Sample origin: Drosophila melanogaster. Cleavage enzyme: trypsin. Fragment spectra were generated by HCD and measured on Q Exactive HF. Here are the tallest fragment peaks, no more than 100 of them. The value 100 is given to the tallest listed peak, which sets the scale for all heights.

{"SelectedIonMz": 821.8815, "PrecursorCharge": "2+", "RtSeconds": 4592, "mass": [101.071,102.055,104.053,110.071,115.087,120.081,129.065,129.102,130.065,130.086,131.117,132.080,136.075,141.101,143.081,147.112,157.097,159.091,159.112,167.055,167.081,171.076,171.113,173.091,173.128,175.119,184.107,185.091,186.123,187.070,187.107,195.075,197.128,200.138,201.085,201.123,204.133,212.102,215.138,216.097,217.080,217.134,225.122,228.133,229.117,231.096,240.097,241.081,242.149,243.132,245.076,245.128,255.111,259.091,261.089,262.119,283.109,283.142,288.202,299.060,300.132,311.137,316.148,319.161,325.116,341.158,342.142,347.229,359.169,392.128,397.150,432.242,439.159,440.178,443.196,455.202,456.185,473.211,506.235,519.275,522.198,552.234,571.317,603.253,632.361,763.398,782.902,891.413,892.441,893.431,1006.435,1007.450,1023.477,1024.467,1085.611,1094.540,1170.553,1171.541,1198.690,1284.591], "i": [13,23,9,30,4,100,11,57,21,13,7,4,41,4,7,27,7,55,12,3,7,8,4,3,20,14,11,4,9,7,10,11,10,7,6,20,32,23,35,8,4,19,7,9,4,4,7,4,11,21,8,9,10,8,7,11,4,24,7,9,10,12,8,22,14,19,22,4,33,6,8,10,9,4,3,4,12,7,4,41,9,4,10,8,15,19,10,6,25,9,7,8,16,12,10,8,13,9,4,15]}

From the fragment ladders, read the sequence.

The precursor ion (m/z 821.8815, charge 2+) has a neutral mass of 1641.748 Da.

Take water plus a proton (19.018) as the start and read the y series from the C-terminus:
y1 147.112: +128.094 = K
y2 204.133: +57.021 = G
y3 319.161: +115.028 = D
y4 432.242: +113.081 = L/I
y5 519.275: +87.033 = S
y6 632.361: +113.086 = L/I
y7 763.398: +131.037 = M
y8 892.441: +129.043 = E
y9 1023.477: +131.036 = M
y10 1170.553: +147.076 = F
y11 1284.591: +114.038 = N
Between the last y ion and the whole peptide (MH+): 358.16 = a stretch of undetermined residues

b ions read from the N-terminal end; the starting point is a proton (1.007):
b2 212.102: +211.095 = a gap (could be N + P, in either order)
b3 359.169: +147.067 = F
b4 473.211: +114.042 = N

What the steps support is {211.095}FNFMEMLSLDGK; they leave the rest open. L = Leu or Ile.

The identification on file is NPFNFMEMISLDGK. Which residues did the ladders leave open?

211.095 Da is NP, whose residues add up to 211.096.
Whole peptide: calculated 1641.753 Da, measured 1641.748.

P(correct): 99%
Peaks accounted for: Imm-E 102.055 | Imm-M 104.053 | Imm-F 120.081 | y1-H2O 129.102 | y1-NH3 130.086 | y1 147.112 | a2 184.107 | y2-H2O 186.123 | y2-NH3 187.107 | b2-NH3 195.075 | y2 204.133 | b2 212.102 | int SLD 316.148 | y3 319.161 | b3-H2O 341.158 | b3-NH3 342.142 | b3 359.169 | int MEM 392.128 | y4 432.242 | b4-H2O 455.202 | b4-NH3 456.185 | b4 473.211 | int PFNF 506.235 | y5 519.275 | int NFME 522.198 | b5-NH3 603.253 | y6 632.361 | y7 763.398 | y8 892.441 | y9 1023.477 | y10 1170.553 | y11 1284.591